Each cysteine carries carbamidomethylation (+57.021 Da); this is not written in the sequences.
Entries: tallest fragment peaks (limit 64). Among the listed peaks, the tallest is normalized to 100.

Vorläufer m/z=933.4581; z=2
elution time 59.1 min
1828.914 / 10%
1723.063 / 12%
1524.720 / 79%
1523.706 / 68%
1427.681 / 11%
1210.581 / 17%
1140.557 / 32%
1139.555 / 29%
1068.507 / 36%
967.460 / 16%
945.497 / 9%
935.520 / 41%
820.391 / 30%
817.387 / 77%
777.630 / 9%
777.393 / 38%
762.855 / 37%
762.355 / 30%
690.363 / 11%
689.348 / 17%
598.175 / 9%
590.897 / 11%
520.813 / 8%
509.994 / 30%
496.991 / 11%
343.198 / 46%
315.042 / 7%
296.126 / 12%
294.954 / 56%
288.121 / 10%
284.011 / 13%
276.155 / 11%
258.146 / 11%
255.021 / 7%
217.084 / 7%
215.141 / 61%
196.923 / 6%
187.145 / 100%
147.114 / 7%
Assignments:
y(1) 147.114
y(2) 276.155
y(6) 689.348
y(7) 820.391
y(8) 967.460
y(9) 1068.507
y(10) 1139.555
y(11) 1210.581
y(14) 1523.706
y(14)^2+ 762.355
b(2) 215.141
b(3) 343.198
y(2)-H2O 258.146
y(15)-H2O^2+ 817.387
a(2) 187.145
int. SQ[Deamidated] 217.084
int. SQ[Deamidated]A 288.121
y(14)^2+ isotope 762.855
y(10) isotope 1140.557
y(14) isotope 1524.720
Proposed peptides:
1. TIQPSQ[Deamidated]AATFMNDAIEK, probability 99%
Elemental formula: C80H128N20O29S
Calculated mass: 1864.8877 Da
Precursor error: +7.5 ppm
Intensity explained: 70%

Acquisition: Derived from Homo sapiens. MS2 fragmentation method: HCD.